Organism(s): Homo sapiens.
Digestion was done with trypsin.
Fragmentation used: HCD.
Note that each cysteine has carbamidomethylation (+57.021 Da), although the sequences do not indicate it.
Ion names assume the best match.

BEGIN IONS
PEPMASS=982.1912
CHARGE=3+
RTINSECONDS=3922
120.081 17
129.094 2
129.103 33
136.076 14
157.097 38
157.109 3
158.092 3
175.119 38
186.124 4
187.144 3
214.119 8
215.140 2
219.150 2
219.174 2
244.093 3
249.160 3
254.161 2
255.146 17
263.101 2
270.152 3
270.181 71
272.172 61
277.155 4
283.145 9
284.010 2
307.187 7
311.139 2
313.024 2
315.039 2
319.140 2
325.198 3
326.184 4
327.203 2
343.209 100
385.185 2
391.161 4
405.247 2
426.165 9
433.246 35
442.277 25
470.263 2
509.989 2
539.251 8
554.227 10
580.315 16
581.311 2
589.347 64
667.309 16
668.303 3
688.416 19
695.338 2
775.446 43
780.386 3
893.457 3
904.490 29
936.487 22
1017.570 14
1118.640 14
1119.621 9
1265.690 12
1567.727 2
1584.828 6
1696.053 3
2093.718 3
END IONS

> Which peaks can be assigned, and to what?
  120.081 imm. F
  129.103 a1
  136.076 imm. Y
  157.097 b1
  157.109 y1-H2O
  158.092 y1-NH3
  175.119 y1
  186.124 int VN-CO
  187.144 int TL-CO
  214.119 int VN
  215.140 int TL
  244.093 int DQ
  249.160 int IY-CO
  254.161 y2-H2O
  255.146 y2-NH3
  263.101 int FD
  270.181 b2
  272.172 y2
  277.155 int IY
  283.145 int YF-CO
  311.139 int YF
  319.140 int GNF
  325.198 y3-H2O
  326.184 y3-NH3
  327.203 int LVN
  343.209 y3
  385.185 int NVGN
  391.161 int FDQ
  405.247 a3
  426.165 int YFD
  433.246 b3
  442.277 y4
  470.263 int DQIL
  539.251 int IYFD
  554.227 int YFDQ
  580.315 b4
  589.347 y5
  688.416 y6
  695.338 b5
  775.446 y7
  904.490 y8
  936.487 b7
  1017.570 y9
  1265.690 y11

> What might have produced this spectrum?
[+43.0058]-IIYFDQILVNVGNFFTLESVFVAPR [99%]

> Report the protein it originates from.
Cerebellin-4 (CBLN4, Q9NTU7), residues 92 to 116.

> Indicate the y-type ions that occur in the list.
y1, y2, y3, y4, y5, y6, y7, y8, y9 and y11.

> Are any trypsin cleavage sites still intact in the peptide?
Zero.

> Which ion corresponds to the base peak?
The annotation at m/z 343.209 is y3, which stands for the last 3 residues (APR), charge 1+.